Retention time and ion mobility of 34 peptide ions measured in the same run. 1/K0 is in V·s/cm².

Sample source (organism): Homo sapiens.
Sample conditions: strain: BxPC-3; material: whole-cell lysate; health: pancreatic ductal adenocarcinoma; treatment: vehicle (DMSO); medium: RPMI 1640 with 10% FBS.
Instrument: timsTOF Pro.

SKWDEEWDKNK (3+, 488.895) RT 19.3 min; 1/K0 = 0.762
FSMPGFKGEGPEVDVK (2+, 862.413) RT 35.3 min; 1/K0 = 1.080
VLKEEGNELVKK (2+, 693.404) RT 15.0 min; 1/K0 = 1.012
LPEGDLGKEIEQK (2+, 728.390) RT 25.7 min; 1/K0 = 1.061
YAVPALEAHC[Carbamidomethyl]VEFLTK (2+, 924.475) RT 39.5 min; 1/K0 = 1.209
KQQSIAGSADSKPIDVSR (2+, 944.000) RT 17.9 min; 1/K0 = 1.114
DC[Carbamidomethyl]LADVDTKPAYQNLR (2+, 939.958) RT 29.4 min; 1/K0 = 1.133
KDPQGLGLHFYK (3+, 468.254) RT 25.7 min; 1/K0 = 0.798
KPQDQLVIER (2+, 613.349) RT 19.7 min; 1/K0 = 0.916
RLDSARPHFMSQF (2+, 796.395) RT 28.2 min; 1/K0 = 1.056
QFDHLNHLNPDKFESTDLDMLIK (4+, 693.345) RT 41.1 min; 1/K0 = 0.961
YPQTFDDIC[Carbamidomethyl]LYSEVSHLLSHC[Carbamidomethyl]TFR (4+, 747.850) RT 53.7 min; 1/K0 = 0.978
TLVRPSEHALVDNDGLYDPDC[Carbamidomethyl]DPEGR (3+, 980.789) RT 32.1 min; 1/K0 = 1.005
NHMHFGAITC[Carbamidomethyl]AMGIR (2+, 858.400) RT 31.1 min; 1/K0 = 1.088
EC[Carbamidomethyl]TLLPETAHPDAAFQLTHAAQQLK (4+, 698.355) RT 39.6 min; 1/K0 = 1.011
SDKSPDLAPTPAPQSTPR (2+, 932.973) RT 21.3 min; 1/K0 = 1.102
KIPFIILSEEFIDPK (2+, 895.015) RT 52.1 min; 1/K0 = 1.163
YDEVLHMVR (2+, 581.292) RT 24.9 min; 1/K0 = 0.910
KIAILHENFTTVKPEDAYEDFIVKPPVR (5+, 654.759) RT 40.6 min; 1/K0 = 0.995
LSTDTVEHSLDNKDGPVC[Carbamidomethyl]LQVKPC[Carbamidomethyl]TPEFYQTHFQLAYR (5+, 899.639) RT 40.7 min; 1/K0 = 1.111
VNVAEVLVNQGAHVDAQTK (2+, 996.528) RT 34.8 min; 1/K0 = 1.290
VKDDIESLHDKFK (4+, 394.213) RT 21.2 min; 1/K0 = 0.733
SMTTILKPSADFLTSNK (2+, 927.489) RT 37.9 min; 1/K0 = 1.148
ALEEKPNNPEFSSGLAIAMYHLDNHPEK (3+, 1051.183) RT 37.9 min; 1/K0 = 1.219
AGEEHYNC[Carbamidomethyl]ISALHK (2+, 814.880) RT 18.3 min; 1/K0 = 1.048
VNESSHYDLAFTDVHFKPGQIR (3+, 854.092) RT 33.8 min; 1/K0 = 1.076
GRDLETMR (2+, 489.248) RT 13.5 min; 1/K0 = 0.837
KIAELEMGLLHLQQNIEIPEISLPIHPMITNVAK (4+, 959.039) RT 56.1 min; 1/K0 = 1.154
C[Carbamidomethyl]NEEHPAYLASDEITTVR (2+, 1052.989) RT 29.6 min; 1/K0 = 1.181
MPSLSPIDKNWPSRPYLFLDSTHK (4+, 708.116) RT 42.3 min; 1/K0 = 0.944
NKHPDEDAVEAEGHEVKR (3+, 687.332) RT 13.5 min; 1/K0 = 0.916
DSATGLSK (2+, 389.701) RT 9.1 min; 1/K0 = 0.730
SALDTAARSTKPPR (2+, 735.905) RT 14.1 min; 1/K0 = 1.040
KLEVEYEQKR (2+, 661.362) RT 14.3 min; 1/K0 = 0.976